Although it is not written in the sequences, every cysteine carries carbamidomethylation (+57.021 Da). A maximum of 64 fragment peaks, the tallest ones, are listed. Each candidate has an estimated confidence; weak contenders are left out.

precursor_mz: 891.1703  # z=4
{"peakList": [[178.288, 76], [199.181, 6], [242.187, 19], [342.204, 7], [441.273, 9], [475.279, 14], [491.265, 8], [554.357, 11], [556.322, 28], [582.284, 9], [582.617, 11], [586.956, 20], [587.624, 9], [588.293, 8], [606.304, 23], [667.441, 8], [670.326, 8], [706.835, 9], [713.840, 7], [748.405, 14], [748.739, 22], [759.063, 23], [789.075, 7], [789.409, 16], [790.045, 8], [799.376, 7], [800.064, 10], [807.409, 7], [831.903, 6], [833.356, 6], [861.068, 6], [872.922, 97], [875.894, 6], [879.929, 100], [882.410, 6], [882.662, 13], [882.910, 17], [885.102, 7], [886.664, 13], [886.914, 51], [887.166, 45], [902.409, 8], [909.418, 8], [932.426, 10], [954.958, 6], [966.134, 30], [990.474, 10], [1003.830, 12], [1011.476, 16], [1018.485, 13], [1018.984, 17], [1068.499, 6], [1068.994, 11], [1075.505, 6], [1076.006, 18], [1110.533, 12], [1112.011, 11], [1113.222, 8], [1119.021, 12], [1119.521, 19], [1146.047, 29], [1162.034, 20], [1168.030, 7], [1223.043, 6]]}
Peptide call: unassigned

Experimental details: The analysed material came from Escherichia coli. Recorded for this sample: fraction: peptide SEC fraction 7. The enzyme used for digestion was trypsin. Instrument: Orbitrap Fusion Lumos; fragmentation: HCD.